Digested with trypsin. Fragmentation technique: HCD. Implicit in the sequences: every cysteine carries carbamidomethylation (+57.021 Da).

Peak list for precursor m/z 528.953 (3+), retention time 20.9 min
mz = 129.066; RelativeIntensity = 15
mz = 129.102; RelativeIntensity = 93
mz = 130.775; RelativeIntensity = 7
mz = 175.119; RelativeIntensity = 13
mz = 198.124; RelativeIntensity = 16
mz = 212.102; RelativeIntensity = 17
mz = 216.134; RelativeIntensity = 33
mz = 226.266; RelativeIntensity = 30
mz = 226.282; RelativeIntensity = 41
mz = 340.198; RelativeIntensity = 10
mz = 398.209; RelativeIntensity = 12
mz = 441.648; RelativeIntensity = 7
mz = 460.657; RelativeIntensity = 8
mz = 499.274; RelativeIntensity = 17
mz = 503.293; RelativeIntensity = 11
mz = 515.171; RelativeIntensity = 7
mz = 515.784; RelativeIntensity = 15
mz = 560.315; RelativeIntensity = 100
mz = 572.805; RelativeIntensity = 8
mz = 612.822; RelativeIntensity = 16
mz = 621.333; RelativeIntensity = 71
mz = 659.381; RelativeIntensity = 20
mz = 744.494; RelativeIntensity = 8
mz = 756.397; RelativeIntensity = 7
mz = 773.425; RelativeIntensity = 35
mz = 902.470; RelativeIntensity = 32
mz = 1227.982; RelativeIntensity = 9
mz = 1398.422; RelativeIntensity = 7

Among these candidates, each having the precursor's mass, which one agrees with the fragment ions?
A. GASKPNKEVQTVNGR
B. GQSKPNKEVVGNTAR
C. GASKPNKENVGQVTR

GASKPNKENVGQVTR, candidate C.

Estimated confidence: near certain
Assignments:
- y1, 175.119
- y4, 503.293
- y5, 560.315
- y6, 659.381
- y7, 773.425
- y8, 902.470
- y9++, 515.784
- y10++, 572.805
- y11++, 621.333
- b2, 129.066
- y7-NH3, 756.397
- y11-NH3++, 612.822
- int SK-H2O, 198.124
- int PN, 212.102
- int SK, 216.134
- int KPN, 340.198